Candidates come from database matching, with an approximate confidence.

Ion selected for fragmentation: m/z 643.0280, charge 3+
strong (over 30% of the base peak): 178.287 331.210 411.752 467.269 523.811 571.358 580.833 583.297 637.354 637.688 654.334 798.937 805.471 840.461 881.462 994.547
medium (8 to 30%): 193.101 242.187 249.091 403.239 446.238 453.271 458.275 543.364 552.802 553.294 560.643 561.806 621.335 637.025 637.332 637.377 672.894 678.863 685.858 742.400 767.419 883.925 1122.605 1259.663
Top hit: RTSLIPHQLNIAHDVGR
Assignment confidence: very high
Competing matches: none close
Modified residues: none
Calculated mass: 1926.0548 Da
Precursor error: +3.8 ppm
Share of listed intensity explained: 77%
Bonds covered: 11 of 16
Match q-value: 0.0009
Protein: RNA polymerase-associated protein RapA (rapA, P60241)
Peptide ends: one end was not made by the enzyme
Explained peaks: 467.27 b8^2, 571.36 b5, 637.69 p-NH3^3 iso1, 881.46 y8, 994.55 y9, 637.35 p-NH3^3, 805.47 b7, 654.33 y6, 580.83 b10^2, 798.94 b14^2, 331.21 y3, 523.81 b9^2, 583.30 y5, 678.86 y12^2, 403.24 b7^2, 767.42 y7, 1122.61 y10, 637.38 b11^2, 637.03 p-H2O^3, 672.89 b12^2, 446.24 y4, 621.34 y11-H2O^2, 458.28 b4, 561.81 y10^2, 543.36 a5, 553.29 y10-NH3^2, 552.80 y10-H2O^2, 1259.66 y11

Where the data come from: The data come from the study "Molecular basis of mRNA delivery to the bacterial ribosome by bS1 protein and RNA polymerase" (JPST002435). In terms of species, the sample is from Escherichia coli. Conditions of this sample: fraction: peptide SEC fraction 10. Proteolytic enzyme: trypsin. Data were collected with HCD fragmentation on Orbitrap Fusion Lumos.